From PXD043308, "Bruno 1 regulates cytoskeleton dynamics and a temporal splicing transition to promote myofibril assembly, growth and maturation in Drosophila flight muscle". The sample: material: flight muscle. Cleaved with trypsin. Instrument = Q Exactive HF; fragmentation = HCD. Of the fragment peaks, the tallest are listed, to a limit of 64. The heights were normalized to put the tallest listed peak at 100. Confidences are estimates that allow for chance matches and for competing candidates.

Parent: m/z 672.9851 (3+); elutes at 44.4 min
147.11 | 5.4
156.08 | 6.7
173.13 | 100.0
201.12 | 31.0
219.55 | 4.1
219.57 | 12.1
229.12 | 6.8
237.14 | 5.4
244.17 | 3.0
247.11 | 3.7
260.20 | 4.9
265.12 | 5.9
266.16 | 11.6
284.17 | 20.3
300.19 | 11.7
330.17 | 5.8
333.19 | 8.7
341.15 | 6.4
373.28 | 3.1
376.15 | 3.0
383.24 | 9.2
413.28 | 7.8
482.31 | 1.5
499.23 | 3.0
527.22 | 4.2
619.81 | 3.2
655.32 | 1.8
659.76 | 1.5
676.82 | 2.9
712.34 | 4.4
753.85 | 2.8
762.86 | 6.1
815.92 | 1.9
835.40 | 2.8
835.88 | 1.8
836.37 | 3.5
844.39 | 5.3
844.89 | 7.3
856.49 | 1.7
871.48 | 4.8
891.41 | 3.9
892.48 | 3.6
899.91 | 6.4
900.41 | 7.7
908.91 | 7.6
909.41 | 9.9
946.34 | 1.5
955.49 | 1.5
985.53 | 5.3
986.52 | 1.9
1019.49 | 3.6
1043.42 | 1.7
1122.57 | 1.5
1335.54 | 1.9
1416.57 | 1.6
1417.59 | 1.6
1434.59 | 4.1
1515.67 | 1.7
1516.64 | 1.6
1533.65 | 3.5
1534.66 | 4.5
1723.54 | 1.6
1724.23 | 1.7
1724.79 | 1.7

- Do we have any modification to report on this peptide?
  None to report.

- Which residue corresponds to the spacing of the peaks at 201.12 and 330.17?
  Difference 129.05, in line with glutamate (E) (residue mass 129.04).

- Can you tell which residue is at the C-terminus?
  Lysine, written K.

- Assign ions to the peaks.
  147.11  y1 +K
284.17  y2 +H
383.24  y3 +V
482.31  y4 +V
871.48  y8
985.53  y9 +N
1122.57  y10 +H
676.82  y12^2 +DD
712.34  y13^2 +A
762.86  y14^2 +T
844.39  y15^2 +Y
908.91  y16^2 +E
201.12  b2 +TV
330.17  b3 +E
266.16  y2-18
753.85  y14-18^2
835.40  y15-18^2
835.88  y15-17^2
899.91  y16-18^2
900.41  y16-17^2
173.13  a2
229.12  int(VE)
237.14  int(VH)
247.11  int(YT-18)
265.12  int(YT)
836.37  y15-17^2 iso1
844.89  y15^2 iso1
909.41  y16^2 iso1

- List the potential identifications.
  #1 TVEYTADDHNGFNAVVHK 0.99

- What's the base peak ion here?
  m/z 173.13: a2, the first 2 residues (TV), charge 1+, minus CO.

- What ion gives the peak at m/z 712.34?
  The peak at m/z 712.34 is the ion y13^2, which here means the last 13 residues (ADDHNGFNAVVHK), charge 2+.